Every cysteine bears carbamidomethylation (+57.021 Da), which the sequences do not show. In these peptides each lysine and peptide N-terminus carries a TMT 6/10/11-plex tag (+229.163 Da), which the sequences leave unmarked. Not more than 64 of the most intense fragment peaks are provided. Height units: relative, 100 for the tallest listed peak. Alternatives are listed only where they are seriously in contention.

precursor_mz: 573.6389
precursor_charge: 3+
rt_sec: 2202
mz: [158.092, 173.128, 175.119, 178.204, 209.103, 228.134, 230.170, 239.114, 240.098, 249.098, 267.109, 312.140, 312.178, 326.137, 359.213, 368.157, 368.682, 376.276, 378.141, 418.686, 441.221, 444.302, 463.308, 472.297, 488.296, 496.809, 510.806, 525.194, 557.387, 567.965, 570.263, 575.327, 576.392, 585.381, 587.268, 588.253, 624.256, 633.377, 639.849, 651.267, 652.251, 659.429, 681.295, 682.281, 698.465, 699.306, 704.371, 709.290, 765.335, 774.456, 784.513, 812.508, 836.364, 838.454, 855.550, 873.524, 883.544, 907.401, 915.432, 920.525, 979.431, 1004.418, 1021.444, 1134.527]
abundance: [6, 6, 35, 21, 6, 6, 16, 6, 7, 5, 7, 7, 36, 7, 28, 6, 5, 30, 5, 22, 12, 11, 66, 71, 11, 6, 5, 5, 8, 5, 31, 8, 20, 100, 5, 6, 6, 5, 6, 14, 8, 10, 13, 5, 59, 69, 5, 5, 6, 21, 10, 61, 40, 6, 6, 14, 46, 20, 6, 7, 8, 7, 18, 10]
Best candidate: EIILNAHEEEHR - 99%
Modifications: only the fixed ones
Elemental formula: C71[13C]4H120N21[15N]O24
Calculated monoisotopic mass: 1717.8950 Da
Mass error: -0.1 ppm
Matched intensity: 71%
Bonds covered: 11 of 11
Source protein: NADPH-dependent 3-keto-steroid reductase Hsd3b5 (Hsd3b5, Q61694)
Protein's organism: Mus musculus
Observed mass: 1717.895 Da
Residues the ladder does not order: none
Peak assignments:
- y1-NH3, 158.092
- y1, 175.119
- int AH, 209.103
- int LN, 228.134
- cleaved tag, 230.170
- int HE-CO, 239.114
- int HE-H2O, 249.098
- int HE, 267.109
- y2, 312.178
- b1, 359.213
- y6++, 418.686
- y3, 441.221
- a2, 444.302
- b2, 472.297
- b7++, 510.806
- int HEEE, 525.194
- a3, 557.387
- parent-NH3+++, 567.965
- y4, 570.263
- b8++, 575.327
- b3, 585.381
- b9++, 639.849
- y5-H2O, 681.295
- y5-NH3, 682.281
- b4, 698.465
- y5, 699.306
- b10++, 704.371
- a5, 784.513
- b5, 812.508
- y6, 836.364
- a6, 855.550
- b6, 883.544
- y7, 907.401
- y8-NH3, 1004.418
- y8, 1021.444
- y9, 1134.527

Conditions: Species sampled: Mus musculus. Sample details: run type: fraction series; material: liver; genotype: Hlcs floxed; time: 24 h fasted; tmt mix: eGFP-injected control and iCre-injected Hlcs liver knockout; fraction: 20. The peptides result from digestion with trypsin. The instrument was Orbitrap Fusion Lumos, and the fragmentation method was HCD.